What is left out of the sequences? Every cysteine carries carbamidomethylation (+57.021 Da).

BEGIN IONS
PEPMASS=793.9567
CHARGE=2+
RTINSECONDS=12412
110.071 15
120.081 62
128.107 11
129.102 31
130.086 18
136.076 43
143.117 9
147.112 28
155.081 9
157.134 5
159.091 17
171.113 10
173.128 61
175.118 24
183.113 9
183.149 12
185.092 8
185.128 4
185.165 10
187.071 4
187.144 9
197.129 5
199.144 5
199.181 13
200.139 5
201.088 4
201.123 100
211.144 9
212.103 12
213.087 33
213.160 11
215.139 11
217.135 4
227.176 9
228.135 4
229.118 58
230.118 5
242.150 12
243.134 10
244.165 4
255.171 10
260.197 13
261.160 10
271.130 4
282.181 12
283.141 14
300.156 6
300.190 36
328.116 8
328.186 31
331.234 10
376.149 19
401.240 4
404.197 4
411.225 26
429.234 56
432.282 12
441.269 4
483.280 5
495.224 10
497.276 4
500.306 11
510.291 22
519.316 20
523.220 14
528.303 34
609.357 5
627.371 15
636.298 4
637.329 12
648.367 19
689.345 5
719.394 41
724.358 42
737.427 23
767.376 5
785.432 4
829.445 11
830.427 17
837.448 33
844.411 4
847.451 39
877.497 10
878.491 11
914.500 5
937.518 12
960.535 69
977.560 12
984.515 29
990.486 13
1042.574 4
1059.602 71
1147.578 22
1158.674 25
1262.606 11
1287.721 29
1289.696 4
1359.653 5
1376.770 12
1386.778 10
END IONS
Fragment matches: 147.112 y1, 260.197 y2, 331.234 y3, 432.282 y4, 519.316 y5, 719.394 y7, 847.451 y8, 960.535 y9, 1059.602 y10, 1158.674 y11, 1287.721 y12, 1386.778 y13, 201.123 b2, 300.190 b3, 429.234 b4, 528.303 b5, 627.371 b6, 129.102 y1-H2O, 130.086 y1-NH3, 829.445 y8-H2O, 830.427 y8-NH3, 1042.574 y10-NH3, 183.113 b2-H2O, 282.181 b3-H2O, 411.225 b4-H2O, 510.291 b5-H2O, 609.357 b6-H2O, 173.128 a2, 401.240 a4, 500.306 a5, 157.134 int(AL-CO), 185.128 int(AL), 185.165 int(LV-CO), 199.144 int(VV), 201.088 int(AE), 213.160 int(LV), 229.118 int(VE), 242.150 int(LQ), 328.186 int(VEV), 441.269 int(LVEV), 230.118 int(VE) iso1
Candidate peptides:
* SLVEVVLQAESTALK, high
Modified residues: none
Matched intensity: 57%
Cleavages seen: 12 of 14
Protein match: DIS3-like exonuclease 2 (DIS3L2, Q8IYB7)
Species: Homo sapiens
Neutral mass: 1585.899 Da

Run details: Sample from Homo sapiens. Sample conditions: strain: OVISE; material: cultured cells; genotype: ARID1A mutant with tet-inducible wild-type ARID1A; treatment: vehicle (DMSO); time: 96 h; medium: RPMI 1640 with 10% fetal calf serum. Fragmentation used: HCD.